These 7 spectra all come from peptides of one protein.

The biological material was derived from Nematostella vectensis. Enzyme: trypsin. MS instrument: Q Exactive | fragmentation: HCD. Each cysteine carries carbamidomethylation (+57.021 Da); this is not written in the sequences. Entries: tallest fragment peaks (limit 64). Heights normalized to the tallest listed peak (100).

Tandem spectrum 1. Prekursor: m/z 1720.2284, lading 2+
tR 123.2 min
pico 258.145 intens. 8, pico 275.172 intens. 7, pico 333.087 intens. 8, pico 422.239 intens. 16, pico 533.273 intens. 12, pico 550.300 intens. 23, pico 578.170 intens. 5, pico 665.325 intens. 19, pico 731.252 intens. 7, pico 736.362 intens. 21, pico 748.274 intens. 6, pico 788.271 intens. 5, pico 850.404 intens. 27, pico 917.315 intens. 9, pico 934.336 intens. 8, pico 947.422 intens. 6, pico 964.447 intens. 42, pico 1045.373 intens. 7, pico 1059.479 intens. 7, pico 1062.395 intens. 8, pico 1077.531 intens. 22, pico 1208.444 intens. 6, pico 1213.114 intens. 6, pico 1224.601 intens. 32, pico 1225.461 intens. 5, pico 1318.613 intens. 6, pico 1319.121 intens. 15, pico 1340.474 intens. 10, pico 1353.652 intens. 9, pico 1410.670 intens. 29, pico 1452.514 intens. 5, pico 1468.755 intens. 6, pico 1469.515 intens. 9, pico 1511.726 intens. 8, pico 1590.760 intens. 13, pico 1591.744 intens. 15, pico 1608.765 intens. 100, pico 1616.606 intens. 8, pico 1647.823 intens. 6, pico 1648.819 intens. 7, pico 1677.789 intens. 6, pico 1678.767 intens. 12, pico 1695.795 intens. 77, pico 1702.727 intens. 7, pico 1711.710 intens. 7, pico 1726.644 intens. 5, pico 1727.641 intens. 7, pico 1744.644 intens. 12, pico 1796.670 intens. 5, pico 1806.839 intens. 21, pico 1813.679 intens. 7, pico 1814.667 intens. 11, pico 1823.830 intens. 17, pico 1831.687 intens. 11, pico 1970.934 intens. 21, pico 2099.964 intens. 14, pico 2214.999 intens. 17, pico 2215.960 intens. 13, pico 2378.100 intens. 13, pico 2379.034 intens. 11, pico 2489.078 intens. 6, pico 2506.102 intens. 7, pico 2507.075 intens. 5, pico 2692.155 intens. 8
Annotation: [(258.15, "y2-NH3"), (275.17, "y2"), (333.09, "int. CGD"), (422.24, "y3"), (533.27, "y4-NH3"), (550.30, "y4"), (665.33, "y5"), (731.25, "b7-NH3"), (736.36, "y6"), (748.27, "b7"), (788.27, "b8-NH3"), (850.40, "y7"), (917.32, "b9-NH3"), (934.34, "b9"), (947.42, "y8-NH3"), (964.45, "y8"), (1045.37, "b10-NH3"), (1062.40, "b10"), (1077.53, "y9"), (1208.44, "b11-NH3"), (1224.60, "y10"), (1225.46, "b11"), (1340.47, "b12"), (1353.65, "y11"), (1410.67, "y12"), (1452.51, "b13-NH3"), (1469.52, "b13"), (1511.73, "y13"), (1590.76, "y14-H2O"), (1591.74, "y14-NH3"), (1608.77, "y14"), (1616.61, "b14"), (1677.79, "y15-H2O"), (1678.77, "y15-NH3"), (1695.80, "y15"), (1711.71, "p-NH3(2+)"), (1726.64, "b15-H2O"), (1727.64, "b15-NH3"), (1744.64, "b15"), (1806.84, "y16-NH3"), (1813.68, "b16-H2O"), (1814.67, "b16-NH3"), (1823.83, "y16"), (1831.69, "b16"), (1970.93, "y17"), (2099.96, "y18"), (2215.00, "y19"), (2489.08, "y21-NH3"), (2506.10, "y21"), (2692.16, "y23")]
Proposed sequence: GLCGDMNGEQYDEFQSPTGEFLNNADQFQK
How sure: firm, 99%

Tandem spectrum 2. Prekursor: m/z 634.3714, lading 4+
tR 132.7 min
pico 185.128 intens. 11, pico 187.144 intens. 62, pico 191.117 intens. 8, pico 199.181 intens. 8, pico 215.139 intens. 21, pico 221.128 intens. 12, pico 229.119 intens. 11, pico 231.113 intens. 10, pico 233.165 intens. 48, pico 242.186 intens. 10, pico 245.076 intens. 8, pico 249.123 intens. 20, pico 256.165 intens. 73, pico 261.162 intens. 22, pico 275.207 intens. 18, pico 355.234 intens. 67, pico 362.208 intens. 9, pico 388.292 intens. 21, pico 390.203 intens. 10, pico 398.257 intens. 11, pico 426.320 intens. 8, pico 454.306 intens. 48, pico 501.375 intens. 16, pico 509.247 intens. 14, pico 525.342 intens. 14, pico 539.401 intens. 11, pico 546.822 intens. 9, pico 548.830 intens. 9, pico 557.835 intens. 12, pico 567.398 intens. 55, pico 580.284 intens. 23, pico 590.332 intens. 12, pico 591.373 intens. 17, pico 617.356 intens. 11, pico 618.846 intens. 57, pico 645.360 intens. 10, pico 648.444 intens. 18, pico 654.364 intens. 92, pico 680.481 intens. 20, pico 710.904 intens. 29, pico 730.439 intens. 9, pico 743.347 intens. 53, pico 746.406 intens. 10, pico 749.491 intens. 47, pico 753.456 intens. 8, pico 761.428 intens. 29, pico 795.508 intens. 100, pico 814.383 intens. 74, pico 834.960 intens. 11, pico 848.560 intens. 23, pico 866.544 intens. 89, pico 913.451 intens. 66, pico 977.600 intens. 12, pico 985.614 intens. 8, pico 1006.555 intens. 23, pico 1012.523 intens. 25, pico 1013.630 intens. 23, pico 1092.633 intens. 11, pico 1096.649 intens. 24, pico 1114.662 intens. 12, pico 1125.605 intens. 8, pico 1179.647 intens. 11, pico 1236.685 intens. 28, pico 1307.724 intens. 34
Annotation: [(185.13, "int. AI"), (187.14, "int. TI-CO"), (215.14, "int. TI"), (221.13, "int. FT-CO"), (229.12, "int. LD"), (231.11, "int. FT-H2O"), (242.19, "int. LK"), (245.08, "int. DE"), (249.12, "int. FT"), (275.21, "y2"), (362.21, "int. FTI"), (388.29, "y3"), (398.26, "b7(2+)"), (501.38, "y4"), (539.40, "a5"), (546.82, "y9(2+)"), (548.83, "b10-H2O(2+)"), (557.84, "b10(2+)"), (567.40, "b5"), (590.33, "y10(2+)"), (618.85, "y11(2+)"), (645.36, "y12-H2O(2+)"), (648.44, "y5"), (654.36, "y12(2+)"), (680.48, "b6"), (710.90, "y13(2+)"), (749.49, "y6"), (761.43, "y14(2+)"), (795.51, "b7"), (834.96, "y15(2+)"), (848.56, "y7"), (866.54, "b8"), (977.60, "y8"), (1092.63, "y9"), (1096.65, "b10-H2O"), (1114.66, "b10"), (1236.69, "y11"), (1307.72, "y12")]
Proposed sequence: IRAILLDAFTIAGSDEVTFILKK
How sure: firm, 99%

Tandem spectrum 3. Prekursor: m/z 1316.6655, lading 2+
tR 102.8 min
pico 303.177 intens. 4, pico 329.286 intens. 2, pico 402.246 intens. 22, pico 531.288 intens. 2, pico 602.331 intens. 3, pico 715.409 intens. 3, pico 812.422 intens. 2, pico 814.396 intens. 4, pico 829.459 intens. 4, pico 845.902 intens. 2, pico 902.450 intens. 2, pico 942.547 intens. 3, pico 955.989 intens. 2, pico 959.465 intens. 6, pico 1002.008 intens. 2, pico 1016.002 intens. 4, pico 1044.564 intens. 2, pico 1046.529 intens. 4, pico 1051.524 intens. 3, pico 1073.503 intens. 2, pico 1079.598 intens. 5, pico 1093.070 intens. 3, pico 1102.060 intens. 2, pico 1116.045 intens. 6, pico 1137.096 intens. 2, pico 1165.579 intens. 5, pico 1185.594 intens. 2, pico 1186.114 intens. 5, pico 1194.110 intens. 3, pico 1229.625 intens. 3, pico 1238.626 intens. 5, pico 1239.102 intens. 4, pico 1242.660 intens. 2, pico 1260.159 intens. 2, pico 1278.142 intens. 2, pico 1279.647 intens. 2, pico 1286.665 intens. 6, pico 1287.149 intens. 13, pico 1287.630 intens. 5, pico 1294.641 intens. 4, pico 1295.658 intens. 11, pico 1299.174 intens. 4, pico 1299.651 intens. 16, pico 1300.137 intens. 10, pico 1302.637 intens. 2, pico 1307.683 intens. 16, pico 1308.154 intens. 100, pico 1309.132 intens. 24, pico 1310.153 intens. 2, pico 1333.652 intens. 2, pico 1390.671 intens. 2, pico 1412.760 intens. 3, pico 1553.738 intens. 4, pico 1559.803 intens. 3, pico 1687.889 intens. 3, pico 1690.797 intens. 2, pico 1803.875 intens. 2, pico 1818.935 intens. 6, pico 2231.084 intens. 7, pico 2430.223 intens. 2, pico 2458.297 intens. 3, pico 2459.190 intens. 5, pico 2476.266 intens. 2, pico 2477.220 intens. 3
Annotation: [(303.18, "y3"), (402.25, "y4"), (531.29, "y5"), (602.33, "y6"), (715.41, "y7"), (812.42, "y8-NH3"), (814.40, "b7"), (829.46, "y8"), (845.90, "b14(2+)"), (902.45, "b15(2+)"), (942.55, "y9"), (959.47, "b16(2+)"), (1016.00, "b17(2+)"), (1044.56, "y18(2+)"), (1051.52, "b18(2+)"), (1073.50, "b9"), (1079.60, "y10"), (1093.07, "y19-NH3(2+)"), (1116.05, "b19(2+)"), (1137.10, "y20(2+)"), (1165.58, "b20(2+)"), (1229.63, "b22(2+)"), (1242.66, "y11"), (1308.15, "p-NH3(2+)"), (1333.65, "b11"), (1390.67, "b12"), (1412.76, "y13"), (1553.74, "b13"), (1687.89, "y15"), (1690.80, "b14"), (1803.88, "b15"), (1818.94, "y16"), (2231.08, "b19")]
Proposed sequence: NMNANLRMQFLGYHLNIAEVGAR
How sure: firm, 99%

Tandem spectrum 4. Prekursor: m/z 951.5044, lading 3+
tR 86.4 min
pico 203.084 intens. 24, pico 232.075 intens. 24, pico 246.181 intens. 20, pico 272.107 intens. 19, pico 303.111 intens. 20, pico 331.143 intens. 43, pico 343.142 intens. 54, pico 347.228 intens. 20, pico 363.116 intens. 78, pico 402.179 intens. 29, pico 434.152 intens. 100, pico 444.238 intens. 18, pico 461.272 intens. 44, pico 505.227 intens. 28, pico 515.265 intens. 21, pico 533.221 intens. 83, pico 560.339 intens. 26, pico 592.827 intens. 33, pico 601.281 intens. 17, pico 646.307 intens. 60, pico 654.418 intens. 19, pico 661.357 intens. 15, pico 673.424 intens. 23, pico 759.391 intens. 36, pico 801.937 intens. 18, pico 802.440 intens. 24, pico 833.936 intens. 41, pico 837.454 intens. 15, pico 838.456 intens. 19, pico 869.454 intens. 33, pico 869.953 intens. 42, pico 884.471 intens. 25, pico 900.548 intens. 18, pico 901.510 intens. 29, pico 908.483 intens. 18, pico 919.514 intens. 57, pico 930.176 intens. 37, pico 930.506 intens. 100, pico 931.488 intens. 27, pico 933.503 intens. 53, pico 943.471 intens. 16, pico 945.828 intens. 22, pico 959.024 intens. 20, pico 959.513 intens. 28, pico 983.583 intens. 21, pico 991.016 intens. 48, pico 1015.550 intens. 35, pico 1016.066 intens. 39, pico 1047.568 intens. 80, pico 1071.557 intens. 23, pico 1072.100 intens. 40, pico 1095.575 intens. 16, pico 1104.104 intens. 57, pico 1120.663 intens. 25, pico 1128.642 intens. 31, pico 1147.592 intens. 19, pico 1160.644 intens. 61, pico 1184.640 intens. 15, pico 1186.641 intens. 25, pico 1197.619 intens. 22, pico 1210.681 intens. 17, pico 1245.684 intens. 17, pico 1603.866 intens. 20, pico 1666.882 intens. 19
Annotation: [(203.08, "b2"), (232.08, "int. AC"), (246.18, "y2"), (303.11, "int. ACA"), (331.14, "int. CAV"), (347.23, "y3"), (363.12, "b3"), (402.18, "int. ACAV"), (434.15, "b4"), (444.24, "y4-NH3"), (461.27, "y4"), (505.23, "a5"), (533.22, "b5"), (560.34, "y5"), (592.83, "y10(2+)"), (646.31, "b6"), (661.36, "y11(2+)"), (673.42, "y6"), (759.39, "b7"), (801.94, "y14-CH4SO(2+)"), (802.44, "y14-CH4SO(2+) M+1"), (833.94, "y14(2+)"), (837.45, "y15-CH4SO(2+)"), (869.45, "y15(2+)"), (869.95, "y15(2+) M+1"), (900.55, "y8"), (901.51, "y16-CH4SO(2+)"), (930.18, "p-CH4SO(3+)"), (930.51, "p-CH4SO(3+) M+1"), (933.50, "y16(2+)"), (945.83, "p-NH3(3+)"), (959.02, "y17-CH4SO(2+)"), (983.58, "y9-CH4SO"), (991.02, "y17(2+)"), (1072.10, "y19-CH4SO(2+)"), (1095.58, "y19-NH3(2+)"), (1104.10, "y19(2+)"), (1128.64, "y20-CH4SO(2+)"), (1160.64, "y20(2+)"), (1184.64, "y10"), (1186.64, "b11"), (1245.68, "y22(2+)"), (1666.88, "y14")]
Proposed sequence: MACAVLLLDKAPTFHHM(+15.99)QVLVNTVK
How sure: firm, 98%

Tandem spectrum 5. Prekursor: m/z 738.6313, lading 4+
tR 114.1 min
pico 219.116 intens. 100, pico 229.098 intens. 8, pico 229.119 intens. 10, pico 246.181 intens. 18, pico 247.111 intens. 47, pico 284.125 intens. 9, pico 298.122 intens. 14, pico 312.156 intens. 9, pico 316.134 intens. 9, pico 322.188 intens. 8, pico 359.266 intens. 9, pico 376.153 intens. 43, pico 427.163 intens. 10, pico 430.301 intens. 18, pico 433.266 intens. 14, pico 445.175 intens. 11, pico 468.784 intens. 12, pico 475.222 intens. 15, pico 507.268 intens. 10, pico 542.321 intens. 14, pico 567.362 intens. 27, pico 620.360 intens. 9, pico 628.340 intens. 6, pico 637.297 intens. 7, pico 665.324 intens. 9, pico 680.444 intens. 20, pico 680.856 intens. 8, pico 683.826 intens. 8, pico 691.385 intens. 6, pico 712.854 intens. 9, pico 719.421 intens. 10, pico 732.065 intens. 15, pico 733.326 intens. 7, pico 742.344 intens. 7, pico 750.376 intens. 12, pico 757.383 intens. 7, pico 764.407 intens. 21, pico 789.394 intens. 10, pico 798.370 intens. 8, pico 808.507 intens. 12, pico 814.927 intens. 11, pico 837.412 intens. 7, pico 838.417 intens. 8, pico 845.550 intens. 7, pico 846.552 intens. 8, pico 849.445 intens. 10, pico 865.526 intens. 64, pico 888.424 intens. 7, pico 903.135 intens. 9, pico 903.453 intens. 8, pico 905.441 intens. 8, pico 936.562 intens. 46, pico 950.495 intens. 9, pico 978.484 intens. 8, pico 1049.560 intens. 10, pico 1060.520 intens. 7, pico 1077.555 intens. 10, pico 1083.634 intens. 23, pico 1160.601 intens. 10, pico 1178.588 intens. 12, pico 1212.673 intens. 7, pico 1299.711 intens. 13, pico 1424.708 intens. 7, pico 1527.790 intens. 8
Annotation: [(219.12, "a2"), (229.10, "b2-H2O"), (229.12, "int. VE"), (246.18, "y2"), (247.11, "b2"), (298.12, "int. PMS-H2O"), (312.16, "b3-CH4SO"), (316.13, "int. PMS"), (322.19, "int. IHA"), (359.27, "y3"), (376.15, "b3"), (430.30, "y4"), (433.27, "y8(2+)"), (445.18, "int. PMSE"), (468.78, "y9(2+)"), (475.22, "b4"), (542.32, "y10(2+)"), (567.36, "y5"), (680.44, "y6"), (712.85, "b13(2+)"), (764.41, "y14(2+)"), (808.51, "y7"), (814.93, "y15(2+)"), (865.53, "y8"), (936.56, "y9"), (1083.63, "y10"), (1160.60, "b11-CH4SO"), (1212.67, "y11"), (1299.71, "y12"), (1424.71, "b13"), (1527.79, "y14")]
Proposed sequence: M(+15.99)VEVLAEEAHVVTPMSEFAGQIHAIVK
How sure: firm, 99%

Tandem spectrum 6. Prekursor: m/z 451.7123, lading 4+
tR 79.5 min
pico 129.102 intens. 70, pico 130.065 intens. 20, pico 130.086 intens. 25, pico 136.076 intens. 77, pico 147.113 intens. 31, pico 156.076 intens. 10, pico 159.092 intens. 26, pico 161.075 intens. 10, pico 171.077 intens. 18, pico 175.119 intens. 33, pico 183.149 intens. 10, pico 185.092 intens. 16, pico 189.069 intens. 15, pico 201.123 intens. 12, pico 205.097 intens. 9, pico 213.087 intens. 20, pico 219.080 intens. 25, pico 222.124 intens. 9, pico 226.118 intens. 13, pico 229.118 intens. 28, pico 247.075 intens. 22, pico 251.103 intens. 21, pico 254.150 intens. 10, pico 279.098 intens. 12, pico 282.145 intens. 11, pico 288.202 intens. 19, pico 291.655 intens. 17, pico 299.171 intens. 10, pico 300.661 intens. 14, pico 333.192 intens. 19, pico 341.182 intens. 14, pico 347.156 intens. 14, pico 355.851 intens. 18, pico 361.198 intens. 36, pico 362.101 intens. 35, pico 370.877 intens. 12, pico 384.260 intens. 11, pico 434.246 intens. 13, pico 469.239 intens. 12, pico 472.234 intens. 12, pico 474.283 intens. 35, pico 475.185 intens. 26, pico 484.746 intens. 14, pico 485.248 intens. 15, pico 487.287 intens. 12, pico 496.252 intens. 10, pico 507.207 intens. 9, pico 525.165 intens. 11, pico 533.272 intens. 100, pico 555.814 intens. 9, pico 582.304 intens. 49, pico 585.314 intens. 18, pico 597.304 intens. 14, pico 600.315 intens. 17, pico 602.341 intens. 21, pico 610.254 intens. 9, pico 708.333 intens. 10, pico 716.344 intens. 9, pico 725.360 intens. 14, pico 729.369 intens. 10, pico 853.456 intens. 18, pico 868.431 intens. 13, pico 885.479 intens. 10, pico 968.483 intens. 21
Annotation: [(129.10, "y1-H2O"), (130.09, "y1-NH3"), (136.08, "immonium Y"), (147.11, "y1"), (159.09, "immonium W"), (201.12, "a2"), (229.12, "b2"), (333.19, "y2"), (341.18, "int. PDK"), (355.85, "y8(3+)"), (362.10, "int. DMD"), (469.24, "int. PDKQ"), (475.19, "b4"), (484.75, "y7(2+)"), (485.25, "y7(2+) M+1"), (525.17, "int. DMDY"), (533.27, "y8(2+)"), (597.30, "y4"), (708.33, "y5-NH3"), (725.36, "y5"), (853.46, "y6"), (968.48, "y7")]
Proposed sequence: IDMDYTPDKQYTWK
How sure: firm, 99%

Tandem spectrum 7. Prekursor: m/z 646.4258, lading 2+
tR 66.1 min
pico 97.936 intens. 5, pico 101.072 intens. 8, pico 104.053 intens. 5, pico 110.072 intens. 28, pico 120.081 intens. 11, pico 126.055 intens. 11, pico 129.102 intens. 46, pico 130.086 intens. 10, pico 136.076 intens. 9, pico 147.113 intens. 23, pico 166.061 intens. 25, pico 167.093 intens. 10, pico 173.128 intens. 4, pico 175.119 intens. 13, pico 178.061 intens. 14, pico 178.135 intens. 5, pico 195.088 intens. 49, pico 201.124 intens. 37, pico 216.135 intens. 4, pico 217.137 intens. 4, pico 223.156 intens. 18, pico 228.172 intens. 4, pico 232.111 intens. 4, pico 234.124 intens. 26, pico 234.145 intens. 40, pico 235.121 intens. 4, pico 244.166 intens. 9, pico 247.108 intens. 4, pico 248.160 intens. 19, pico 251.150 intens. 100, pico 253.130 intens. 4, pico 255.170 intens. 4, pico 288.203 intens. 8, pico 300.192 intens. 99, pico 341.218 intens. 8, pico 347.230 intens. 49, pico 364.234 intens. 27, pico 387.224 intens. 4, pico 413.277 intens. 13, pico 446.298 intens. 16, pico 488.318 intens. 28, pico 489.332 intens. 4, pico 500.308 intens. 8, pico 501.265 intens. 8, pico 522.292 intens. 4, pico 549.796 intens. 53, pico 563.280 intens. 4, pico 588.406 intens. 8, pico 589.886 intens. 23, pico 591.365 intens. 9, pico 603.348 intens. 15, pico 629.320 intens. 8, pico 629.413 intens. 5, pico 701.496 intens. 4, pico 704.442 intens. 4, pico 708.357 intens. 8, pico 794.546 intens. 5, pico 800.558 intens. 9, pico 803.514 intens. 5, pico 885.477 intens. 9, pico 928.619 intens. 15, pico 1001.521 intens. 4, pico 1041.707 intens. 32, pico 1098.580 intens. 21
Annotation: [(101.07, "immonium Q"), (110.07, "immonium H"), (129.10, "y1-H2O"), (130.09, "y1-NH3"), (147.11, "y1"), (223.16, "a2"), (248.16, "y2"), (251.15, "b2"), (341.22, "int. LQV"), (364.23, "b3"), (489.33, "y4"), (588.41, "y5"), (589.89, "y10(2+)"), (591.37, "b5"), (701.50, "y6"), (704.44, "b6"), (800.56, "y7"), (803.51, "b7"), (928.62, "y8"), (1041.71, "y9")]
Proposed sequence: LHLQVIVKITK
How sure: firm, 99%

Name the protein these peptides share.
Vitellogenin (NEMVEDRAFT_v1g205229, A7S177).

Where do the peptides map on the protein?
MVEVLAEEAHVVTPMSEFAGQIHAIVK (308-334), IRAILLDAFTIAGSDEVTFILKK (440-462), MACAVLLLDKAPTFHHMQVLVNTVK (632-656), NMNANLRMQFLGYHLNIAEVGAR (745-767), IDMDYTPDKQYTWK (995-1008), LHLQVIVKITK (1370-1380), GLCGDMNGEQYDEFQSPTGEFLNNADQFQK (1453-1482).

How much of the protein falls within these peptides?
That is 153 of 1488 residues, so 10%.